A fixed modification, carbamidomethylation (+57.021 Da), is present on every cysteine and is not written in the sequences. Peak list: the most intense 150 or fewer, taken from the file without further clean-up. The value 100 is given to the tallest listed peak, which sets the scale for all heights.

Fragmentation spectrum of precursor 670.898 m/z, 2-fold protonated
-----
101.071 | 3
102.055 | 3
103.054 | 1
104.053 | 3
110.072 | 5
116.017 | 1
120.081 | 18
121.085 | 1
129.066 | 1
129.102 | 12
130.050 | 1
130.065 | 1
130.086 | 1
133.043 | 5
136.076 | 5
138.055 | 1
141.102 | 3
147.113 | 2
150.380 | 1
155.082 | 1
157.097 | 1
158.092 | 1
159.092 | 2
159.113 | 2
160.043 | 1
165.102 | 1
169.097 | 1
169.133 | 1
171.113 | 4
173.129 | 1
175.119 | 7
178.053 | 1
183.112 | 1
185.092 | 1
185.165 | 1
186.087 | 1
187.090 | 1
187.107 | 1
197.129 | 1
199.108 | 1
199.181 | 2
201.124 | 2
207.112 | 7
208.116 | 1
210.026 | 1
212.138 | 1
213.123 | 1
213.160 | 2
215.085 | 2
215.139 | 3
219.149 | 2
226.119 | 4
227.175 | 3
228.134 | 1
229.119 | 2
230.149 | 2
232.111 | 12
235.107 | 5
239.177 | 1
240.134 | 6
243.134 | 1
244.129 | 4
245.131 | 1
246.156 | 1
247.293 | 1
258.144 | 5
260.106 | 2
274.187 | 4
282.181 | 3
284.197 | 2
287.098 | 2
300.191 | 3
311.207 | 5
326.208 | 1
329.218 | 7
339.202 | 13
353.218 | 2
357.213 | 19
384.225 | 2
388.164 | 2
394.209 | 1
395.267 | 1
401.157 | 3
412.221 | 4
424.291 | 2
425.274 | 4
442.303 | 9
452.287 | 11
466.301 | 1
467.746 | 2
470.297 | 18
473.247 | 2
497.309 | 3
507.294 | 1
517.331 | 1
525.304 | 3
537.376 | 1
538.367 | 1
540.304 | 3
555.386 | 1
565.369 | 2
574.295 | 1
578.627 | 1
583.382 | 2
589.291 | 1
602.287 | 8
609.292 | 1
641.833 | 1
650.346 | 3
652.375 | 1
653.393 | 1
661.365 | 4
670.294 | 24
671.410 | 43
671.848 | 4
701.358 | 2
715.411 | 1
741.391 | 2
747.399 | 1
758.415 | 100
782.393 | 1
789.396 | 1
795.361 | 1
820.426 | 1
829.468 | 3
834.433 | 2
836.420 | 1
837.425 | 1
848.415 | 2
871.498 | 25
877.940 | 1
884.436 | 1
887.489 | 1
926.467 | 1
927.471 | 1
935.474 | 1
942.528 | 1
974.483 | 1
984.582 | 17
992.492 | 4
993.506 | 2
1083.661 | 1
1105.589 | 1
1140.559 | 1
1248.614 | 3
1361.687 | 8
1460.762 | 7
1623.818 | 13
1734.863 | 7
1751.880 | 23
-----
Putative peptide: IGSVIIPGSTQLR
Est. probability: 0.99
Next best: -
Mods: none
Formula: C59H105N17O18
Calculated mass: 1339.7823 Da
Intensity explained: 45%
Bonds covered: 7 of 12
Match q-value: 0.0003
From protein: medium-chain acyl-CoA ligase (NEMVEDRAFT_v1g182669, A7RW67)
Position in protein: 20-32
Residues the ladder does not order: I1-G2, G8-L12
Assigned peaks: immonium Q 101.071 | internal PG 155.082 | y1-NH3 158.092 | internal SV-CO 159.113 | internal SV-H2O 169.097 | b2 171.113 | y1 175.119 | internal VI-CO 185.165 | internal SV 187.107 | internal II-CO 199.181 | internal VI 213.160 | internal GSV-H2O 226.119 | internal II 227.175 | a3 230.149 | b3-H2O 240.134 | internal GSV 244.129 | internal GSV isotope 245.131 | b3 258.144 | internal SVI-H2O 282.181 | internal SVI 300.191 | a4 329.218 | b4-H2O 339.202 | b4 357.213 | a5 442.303 | b5-H2O 452.287 | b5 470.297 | a6 555.386 | b6-H2O 565.369 | b6 583.382 | y6 661.365 | y7-NH3 741.391 | y7 758.415 | y8 871.498 | y9 984.582 | y10 1083.661

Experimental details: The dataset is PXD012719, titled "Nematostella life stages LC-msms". Organism(s): Nematostella vectensis. Enzyme used for proteolysis: trypsin. Instrument = Q Exactive. Note that fragments of known charge are reported as if singly charged.